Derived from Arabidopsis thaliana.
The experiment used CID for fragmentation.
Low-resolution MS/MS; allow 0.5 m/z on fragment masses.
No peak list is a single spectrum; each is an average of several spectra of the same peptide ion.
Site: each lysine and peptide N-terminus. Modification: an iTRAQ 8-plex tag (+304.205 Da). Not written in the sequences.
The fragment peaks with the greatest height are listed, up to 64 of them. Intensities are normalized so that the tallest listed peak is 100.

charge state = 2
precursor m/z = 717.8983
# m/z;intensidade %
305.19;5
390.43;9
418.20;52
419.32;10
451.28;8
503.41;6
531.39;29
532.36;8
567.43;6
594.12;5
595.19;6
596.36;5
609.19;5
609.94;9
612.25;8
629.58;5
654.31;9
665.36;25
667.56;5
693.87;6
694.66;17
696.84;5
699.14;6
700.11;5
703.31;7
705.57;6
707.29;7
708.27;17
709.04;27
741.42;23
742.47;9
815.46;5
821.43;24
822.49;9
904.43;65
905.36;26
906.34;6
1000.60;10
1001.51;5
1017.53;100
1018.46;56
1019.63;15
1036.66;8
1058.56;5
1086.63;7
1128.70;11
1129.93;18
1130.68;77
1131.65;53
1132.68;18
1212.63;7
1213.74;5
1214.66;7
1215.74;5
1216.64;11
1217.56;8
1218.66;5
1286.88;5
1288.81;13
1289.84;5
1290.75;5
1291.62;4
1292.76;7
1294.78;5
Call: LLYSSAFSSR 99%
Bonds covered: 6 of 9; From protein: Plastid-lipid-associated protein 6, chloroplastic (PAP6, Q9LW57); Order not shown by the fragments: A6-F7, S8-R10
Explained peaks:
567.43: y5
654.31: y6
741.42: y7
904.43: y8
1017.53: y9
418.20: b1
531.39: b2
1086.63: b7
390.43: a1
503.41: a2
709.04: precursor-H2O++
419.32: b1 isotope
532.36: b2 isotope
742.47: y7 isotope
905.36: y8 isotope
1018.46: y9 isotope